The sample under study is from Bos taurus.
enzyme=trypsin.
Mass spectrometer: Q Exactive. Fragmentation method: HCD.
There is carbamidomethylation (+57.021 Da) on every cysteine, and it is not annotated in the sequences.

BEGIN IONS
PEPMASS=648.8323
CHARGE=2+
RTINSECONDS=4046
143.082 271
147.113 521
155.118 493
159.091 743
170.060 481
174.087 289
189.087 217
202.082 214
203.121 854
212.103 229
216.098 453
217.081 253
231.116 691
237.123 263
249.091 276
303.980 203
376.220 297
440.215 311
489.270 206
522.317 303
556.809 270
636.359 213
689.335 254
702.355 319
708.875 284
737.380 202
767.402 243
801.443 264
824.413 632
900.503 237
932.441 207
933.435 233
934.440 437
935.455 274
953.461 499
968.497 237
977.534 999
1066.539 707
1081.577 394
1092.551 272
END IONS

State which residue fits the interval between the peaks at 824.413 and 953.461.
That is a gap of 129.048, so it matches glutamate (E) (residue mass 129.043).

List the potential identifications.
VMLESFVDTQK
ID confidence: 99%

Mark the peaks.
a2 (203.121); y9 (1066.539); b2 (231.116); y7 (824.413); y1 (147.113); y8 (953.461); y3 (376.220); y8-H2O (935.455); b6-H2O (689.335); y6 (737.380)
Likely also present: AAADSDPNLDPLMNPHIR, 3+, precursor 649.65. Ions: b2 (143.082); y4 (522.317); y5 (636.359); y6 (767.402); y8 (977.534)